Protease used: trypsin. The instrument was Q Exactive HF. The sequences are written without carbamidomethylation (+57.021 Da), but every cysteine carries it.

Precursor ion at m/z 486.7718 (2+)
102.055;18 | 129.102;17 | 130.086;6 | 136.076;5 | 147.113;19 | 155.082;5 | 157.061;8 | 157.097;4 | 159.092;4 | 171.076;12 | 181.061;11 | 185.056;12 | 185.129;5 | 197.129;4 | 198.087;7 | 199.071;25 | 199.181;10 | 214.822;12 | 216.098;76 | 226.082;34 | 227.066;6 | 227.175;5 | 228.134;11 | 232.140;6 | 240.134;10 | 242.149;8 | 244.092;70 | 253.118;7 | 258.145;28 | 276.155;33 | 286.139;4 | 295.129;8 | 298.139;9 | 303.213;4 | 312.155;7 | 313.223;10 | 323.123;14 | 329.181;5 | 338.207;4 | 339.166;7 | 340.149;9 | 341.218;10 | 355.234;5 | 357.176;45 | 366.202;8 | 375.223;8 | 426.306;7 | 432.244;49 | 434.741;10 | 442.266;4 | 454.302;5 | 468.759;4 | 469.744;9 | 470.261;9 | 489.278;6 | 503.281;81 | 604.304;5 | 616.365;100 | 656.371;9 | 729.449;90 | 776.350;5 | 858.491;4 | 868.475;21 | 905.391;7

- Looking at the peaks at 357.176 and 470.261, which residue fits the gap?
  The separation is 113.085, consistent with leucine or isoleucine (L/I) at residue mass 113.084.

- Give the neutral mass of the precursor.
  Result 971.529 Da; calc: (m/z − 1.00728) × 2.

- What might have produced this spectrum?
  {"NELLAGVEK": "99%"}

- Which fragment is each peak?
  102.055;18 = Imm-E | 129.102;17 = y1-H2O | 130.086;6 = y1-NH3 | 136.076;5 = none | 147.113;19 = y1 | 155.082;5 = none | 157.061;8 = none | 157.097;4 = internal GV | 159.092;4 = none | 171.076;12 = none | 181.061;11 = none | 185.056;12 = none | 185.129;5 = internal LA | 197.129;4 = none | 198.087;7 = none | 199.071;25 = none | 199.181;10 = internal LL-CO | 214.822;12 = none | 216.098;76 = a2 | 226.082;34 = b2-H2O | 227.066;6 = b2-NH3 | 227.175;5 = internal LL | 228.134;11 = internal AGV | 232.140;6 = none | 240.134;10 = none | 242.149;8 = internal LAG | 244.092;70 = b2 | 253.118;7 = none | 258.145;28 = y2-H2O | 276.155;33 = y2 | 286.139;4 = internal GVE | 295.129;8 = none | 298.139;9 = none | 303.213;4 = none | 312.155;7 = none | 313.223;10 = none | 323.123;14 = none | 329.181;5 = a3 | 338.207;4 = none | 339.166;7 = b3-H2O | 340.149;9 = b3-NH3 | 341.218;10 = internal LAGV | 355.234;5 = internal LLAG | 357.176;45 = b3 | 366.202;8 = none | 375.223;8 = y3 | 426.306;7 = none | 432.244;49 = y4 | 434.741;10 = none | 442.266;4 = a4 | 454.302;5 = none | 468.759;4 = none | 469.744;9 = none | 470.261;9 = b4 | 489.278;6 = none | 503.281;81 = y5 | 604.304;5 = none | 616.365;100 = y6 | 656.371;9 = none | 729.449;90 = y7 | 776.350;5 = none | 858.491;4 = y8 | 868.475;21 = none | 905.391;7 = none

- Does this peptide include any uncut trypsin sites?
  No.

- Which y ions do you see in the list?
  y1, y2, y3, y4, y5, y6, y7 and y8.

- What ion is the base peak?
  At m/z 616.365: y6, corresponding to the last 6 residues (LAGVEK), charge 1+.